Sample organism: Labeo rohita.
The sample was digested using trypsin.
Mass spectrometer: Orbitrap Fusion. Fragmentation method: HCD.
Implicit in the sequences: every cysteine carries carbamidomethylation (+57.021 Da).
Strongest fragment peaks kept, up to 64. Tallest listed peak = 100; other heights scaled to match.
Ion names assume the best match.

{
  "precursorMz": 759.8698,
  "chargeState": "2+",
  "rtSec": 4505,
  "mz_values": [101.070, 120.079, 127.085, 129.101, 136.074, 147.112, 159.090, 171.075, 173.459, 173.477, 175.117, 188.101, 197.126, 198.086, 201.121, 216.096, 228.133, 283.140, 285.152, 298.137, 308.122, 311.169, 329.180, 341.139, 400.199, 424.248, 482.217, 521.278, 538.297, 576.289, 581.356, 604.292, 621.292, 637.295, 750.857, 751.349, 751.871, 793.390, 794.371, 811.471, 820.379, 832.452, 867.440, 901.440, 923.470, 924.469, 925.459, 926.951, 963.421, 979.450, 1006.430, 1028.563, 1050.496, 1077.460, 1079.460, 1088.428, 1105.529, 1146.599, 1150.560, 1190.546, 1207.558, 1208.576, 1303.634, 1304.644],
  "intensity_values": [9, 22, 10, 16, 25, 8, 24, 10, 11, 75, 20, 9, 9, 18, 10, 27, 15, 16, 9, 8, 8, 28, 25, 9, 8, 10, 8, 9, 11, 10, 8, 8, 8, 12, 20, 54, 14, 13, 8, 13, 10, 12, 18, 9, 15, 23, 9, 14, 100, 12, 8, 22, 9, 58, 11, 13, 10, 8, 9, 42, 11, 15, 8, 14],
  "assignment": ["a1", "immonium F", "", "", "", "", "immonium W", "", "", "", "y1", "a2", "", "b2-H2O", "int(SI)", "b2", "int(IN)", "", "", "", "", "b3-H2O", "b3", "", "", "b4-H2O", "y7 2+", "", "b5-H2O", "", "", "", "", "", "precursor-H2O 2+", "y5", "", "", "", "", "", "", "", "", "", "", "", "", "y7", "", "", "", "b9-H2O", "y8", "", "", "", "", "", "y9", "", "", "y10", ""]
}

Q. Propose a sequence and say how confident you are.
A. QSIINPDWNFER, probability 0.99